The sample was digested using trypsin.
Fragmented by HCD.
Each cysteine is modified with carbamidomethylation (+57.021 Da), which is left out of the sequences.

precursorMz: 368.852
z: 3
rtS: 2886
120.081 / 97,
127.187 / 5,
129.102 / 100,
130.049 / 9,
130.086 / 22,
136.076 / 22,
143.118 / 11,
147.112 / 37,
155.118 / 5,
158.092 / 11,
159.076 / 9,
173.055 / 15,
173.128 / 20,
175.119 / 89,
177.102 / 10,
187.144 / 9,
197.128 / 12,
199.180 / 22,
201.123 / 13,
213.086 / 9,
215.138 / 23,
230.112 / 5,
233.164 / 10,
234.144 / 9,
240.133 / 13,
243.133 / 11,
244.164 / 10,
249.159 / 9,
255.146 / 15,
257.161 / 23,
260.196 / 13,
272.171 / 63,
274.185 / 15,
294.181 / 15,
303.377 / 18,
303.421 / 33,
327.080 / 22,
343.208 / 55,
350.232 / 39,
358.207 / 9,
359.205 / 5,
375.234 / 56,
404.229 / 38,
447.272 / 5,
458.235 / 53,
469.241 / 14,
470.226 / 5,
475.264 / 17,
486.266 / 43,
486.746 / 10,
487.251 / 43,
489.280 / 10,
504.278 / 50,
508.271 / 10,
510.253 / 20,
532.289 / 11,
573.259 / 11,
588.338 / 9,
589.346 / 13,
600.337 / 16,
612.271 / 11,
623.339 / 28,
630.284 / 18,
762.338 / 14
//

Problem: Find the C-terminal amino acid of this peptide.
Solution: R (arginine).

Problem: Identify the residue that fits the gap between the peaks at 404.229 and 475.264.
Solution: With a residue mass of 71.037, alanine (A) matches the gap of 71.035.

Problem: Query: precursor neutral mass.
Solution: Using (m/z − 1.00728) × 3, the mass is 1103.534 Da.

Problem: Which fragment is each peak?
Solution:
175.119,y1
272.171,y2
343.208,y3
458.235,y4
573.259,y5
630.284,y6
257.161,b3
404.229,b4
475.264,b5
532.289,b6
762.338,b8
158.092,y1-NH3
255.146,y2-NH3
612.271,y6-H2O
240.133,b3-NH3
120.081,b3-H2O 2+
447.272,a5

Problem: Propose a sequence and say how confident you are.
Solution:
1. KAGFAGDDAPR (99%)

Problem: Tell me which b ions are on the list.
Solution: b3, b4, b5, b6 and b8.

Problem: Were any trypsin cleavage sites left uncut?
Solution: 1 missed, following K1.